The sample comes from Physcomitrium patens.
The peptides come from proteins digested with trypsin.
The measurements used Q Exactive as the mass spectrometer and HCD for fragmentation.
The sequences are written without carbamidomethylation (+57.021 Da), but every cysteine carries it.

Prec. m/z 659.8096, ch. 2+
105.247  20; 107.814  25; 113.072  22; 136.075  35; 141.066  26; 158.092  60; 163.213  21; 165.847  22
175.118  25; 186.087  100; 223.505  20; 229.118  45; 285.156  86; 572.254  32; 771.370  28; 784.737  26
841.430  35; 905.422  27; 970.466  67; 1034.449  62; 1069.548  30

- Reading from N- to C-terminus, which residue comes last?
  Arginine [R].

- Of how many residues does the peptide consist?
  A total of 11 residues.

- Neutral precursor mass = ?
  With 1.00728 as the proton mass, (m/z − 1.00728) × 2 = 1317.605 Da.

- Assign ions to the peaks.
  186.087  b2
285.156  b3
970.466  y8-CH4SO
1034.449  y8
158.092  a2
229.118  VE internal
136.075  imm(Y)
572.254  y4
905.422  y7
175.118  y1

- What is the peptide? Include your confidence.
  NAVEAYVYSM(ox)R, 99%

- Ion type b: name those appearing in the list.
  b2 and b3.

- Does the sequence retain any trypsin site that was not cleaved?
  The peptide contains none.